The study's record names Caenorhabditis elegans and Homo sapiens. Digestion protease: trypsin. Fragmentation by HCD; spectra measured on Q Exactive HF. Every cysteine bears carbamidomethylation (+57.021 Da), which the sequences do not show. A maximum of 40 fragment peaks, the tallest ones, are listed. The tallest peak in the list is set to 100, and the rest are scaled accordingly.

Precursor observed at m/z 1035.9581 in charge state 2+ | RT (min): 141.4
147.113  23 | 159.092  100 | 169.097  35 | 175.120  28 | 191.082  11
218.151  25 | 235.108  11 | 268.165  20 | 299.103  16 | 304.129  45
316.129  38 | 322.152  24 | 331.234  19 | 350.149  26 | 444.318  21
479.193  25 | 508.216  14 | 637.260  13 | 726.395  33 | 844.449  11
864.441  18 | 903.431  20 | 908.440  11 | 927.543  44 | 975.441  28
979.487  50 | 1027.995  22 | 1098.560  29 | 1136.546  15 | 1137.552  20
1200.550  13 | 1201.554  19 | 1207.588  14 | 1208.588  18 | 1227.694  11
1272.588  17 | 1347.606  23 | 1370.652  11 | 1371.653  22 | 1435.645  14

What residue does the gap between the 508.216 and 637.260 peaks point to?
Taking the difference yields 129.044, in agreement with glutamate (E), residue mass 129.043.

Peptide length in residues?
It has 17 residues.

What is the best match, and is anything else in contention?
ASYWEYAYEDSM(+15.99)DLLAK (confidence 99%)

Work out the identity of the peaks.
147.113 y1, 218.151 y2, 331.234 y3, 444.318 y4, 908.440 y8, 1200.550 y10, 508.216 b4, 637.260 b5, 1136.546 y10-CH4SO, 1207.588 y11-CH4SO, 1370.652 y12-CH4SO, 304.129 b3-H2O, 479.193 internal-YWE, 159.092 immonium W, 1137.552 y10-CH4SO isotope, 1201.554 y10 isotope, 1208.588 y11-CH4SO isotope

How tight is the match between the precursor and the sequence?
Theoretical m/z 1035.9537; mass error +4.3 ppm.

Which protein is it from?
Probable citrate synthase, mitochondrial (cts-1, P34575, Caenorhabditis elegans), residues 194 to 210.

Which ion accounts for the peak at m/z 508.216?
The annotation at m/z 508.216 is b4, which stands for the first 4 residues (ASYW), charge 1+.

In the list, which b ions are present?
b4 and b5.